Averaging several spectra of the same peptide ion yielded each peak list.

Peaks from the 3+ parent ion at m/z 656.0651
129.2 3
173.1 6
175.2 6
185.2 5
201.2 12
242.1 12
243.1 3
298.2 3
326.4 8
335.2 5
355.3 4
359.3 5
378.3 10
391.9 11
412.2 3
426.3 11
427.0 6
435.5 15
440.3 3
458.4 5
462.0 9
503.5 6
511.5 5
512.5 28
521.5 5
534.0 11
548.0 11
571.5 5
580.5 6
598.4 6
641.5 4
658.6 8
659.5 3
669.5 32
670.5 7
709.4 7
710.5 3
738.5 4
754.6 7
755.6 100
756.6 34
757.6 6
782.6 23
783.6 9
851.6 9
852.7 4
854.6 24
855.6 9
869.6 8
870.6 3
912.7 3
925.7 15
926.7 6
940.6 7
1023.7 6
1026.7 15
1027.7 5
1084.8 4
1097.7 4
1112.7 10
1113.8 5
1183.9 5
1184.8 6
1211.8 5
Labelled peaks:
- 175.2: y(1) +R
- 359.3: y(3) +LA
- 458.4: y(4) +V
- 571.5: y(5) +L
- 658.6: y(6) +S
- 755.6: y(7) +P
- 378.3: y(7)^2
- 854.6: y(8) +V
- 925.7: y(9) +A
- 1026.7: y(10) +T
- 1097.7: y(11) +A
- 1184.8: y(12) +S
- 511.5: b(5)
- 598.4: b(6) +S
- 669.5: b(7) +A
- 782.6: b(8) +L
- 391.9: b(8)^2
- 869.6: b(9) +S
- 435.5: b(9)^2
- 940.6: b(10) +A
- 521.5: b(11)^2 +T
- 1112.7: b(12) +A
- 1211.8: b(13) +V
- 738.5: y(7)-NH3
- 580.5: b(6)-H2O
- 851.6: b(9)-H2O
- 426.3: b(9)-H2O^2
- 462.0: b(10)-H2O^2
- 1023.7: b(11)-H2O
- 512.5: b(11)-H2O^2
- 548.0: b(12)-H2O^2
- 129.2: a(1)
- 754.6: a(8)
- 659.5: y(6) 13C
- 670.5: b(7) 13C
- 756.6: y(7) 13C
- 783.6: b(8) 13C
- 855.6: y(8) 13C
- 870.6: b(9) 13C
- 926.7: y(9) 13C
- 1027.7: y(10) 13C
- 1113.8: b(12) 13C
Peptide call: RVAIASALSATAVPSLVLAR
Probability: 0.99
Intensity explained: 80%

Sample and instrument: Taxon: Zea mays. Acquired with HCD fragmentation. Fragments were measured at unit resolution, so match them within 0.5 m/z.